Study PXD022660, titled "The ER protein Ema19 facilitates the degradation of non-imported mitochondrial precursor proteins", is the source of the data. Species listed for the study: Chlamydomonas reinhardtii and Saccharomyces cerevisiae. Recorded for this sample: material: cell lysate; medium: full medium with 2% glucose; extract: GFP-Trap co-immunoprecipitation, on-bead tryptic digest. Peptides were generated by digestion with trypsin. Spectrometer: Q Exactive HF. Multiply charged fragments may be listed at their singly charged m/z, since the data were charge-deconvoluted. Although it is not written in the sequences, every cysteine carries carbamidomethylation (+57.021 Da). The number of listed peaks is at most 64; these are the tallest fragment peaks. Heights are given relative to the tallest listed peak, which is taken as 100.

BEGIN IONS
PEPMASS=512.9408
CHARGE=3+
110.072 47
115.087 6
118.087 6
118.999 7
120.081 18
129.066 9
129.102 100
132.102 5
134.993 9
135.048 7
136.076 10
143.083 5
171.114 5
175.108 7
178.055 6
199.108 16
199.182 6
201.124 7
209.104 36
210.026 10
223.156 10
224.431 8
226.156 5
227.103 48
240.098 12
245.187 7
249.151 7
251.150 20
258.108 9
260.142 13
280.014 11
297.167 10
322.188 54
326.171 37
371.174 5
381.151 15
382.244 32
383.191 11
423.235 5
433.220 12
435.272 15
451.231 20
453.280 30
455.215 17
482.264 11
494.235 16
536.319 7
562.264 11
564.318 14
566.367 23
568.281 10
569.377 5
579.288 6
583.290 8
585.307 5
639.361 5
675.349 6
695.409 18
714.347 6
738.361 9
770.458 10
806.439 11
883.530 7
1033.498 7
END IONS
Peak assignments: 132.102: y1+, 245.187: y2+, 382.244: y3+, 453.280: y4+, 566.367: y5+, 695.409: y6+, 260.142: b2+, 585.307: b5+, 714.347: b6+, 435.272: y4-H2O+, 806.439: y7-NH3+, 568.281: b5-NH3+, 322.188: internal-LAH, 326.171: internal-PEV, 451.231: internal-ELAH, 455.215: internal-PEVE, 110.072: H immonium
Putative IDs:
1. MKPEVEQELAHIL - near certain
Monoisotopic mass: 1535.8018 Da; Error: -0.8 ppm; Intensity explained: 38%; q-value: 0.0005; Taxon: Saccharomyces cerevisiae; Cleavage: one end was not made by the enzyme